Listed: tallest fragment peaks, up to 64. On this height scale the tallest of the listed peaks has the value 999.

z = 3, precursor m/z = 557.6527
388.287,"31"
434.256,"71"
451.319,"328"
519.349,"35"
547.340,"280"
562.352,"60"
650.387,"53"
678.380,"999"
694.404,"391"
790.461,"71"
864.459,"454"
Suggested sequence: [+304.2071]-ELMWLNEK[+304.2071]
Certainty: 0.99
Chemical formula: C64[13C]14H125N13[15N]4O20S; Calculated monoisotopic mass: 1669.9359 Da; Intensity explained: 99%; Bond coverage: 6 of 7; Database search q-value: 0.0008; Protein: Plectin (PLEC, Q15149); Location: 765-772; Organism: Homo sapiens; Neutral mass: 1669.936 Da; Order taken from the database: N6-E7
Fragment ions:
388.287,"31" "none"
434.256,"71" "b(1)"
451.319,"328" "y(1)"
519.349,"35" "a(2)"
547.340,"280" "b(2)"
562.352,"60" "y(2)-H2O"
650.387,"53" "a(3)"
678.380,"999" "b(3)"
694.404,"391" "y(3)"
790.461,"71" "y(4)-NH3"
864.459,"454" "b(4)"

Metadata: In terms of species, the sample is from Homo sapiens. Urea lysis, reduction/alkylation, Lys-C digestion, TMTpro 16-plex labelling, pooling, high-pH reversed-phase fractionation into 24 concatenated fractions; nanoLC C18 120-min gradient, Q Exactive HF-X, top-20 DDA.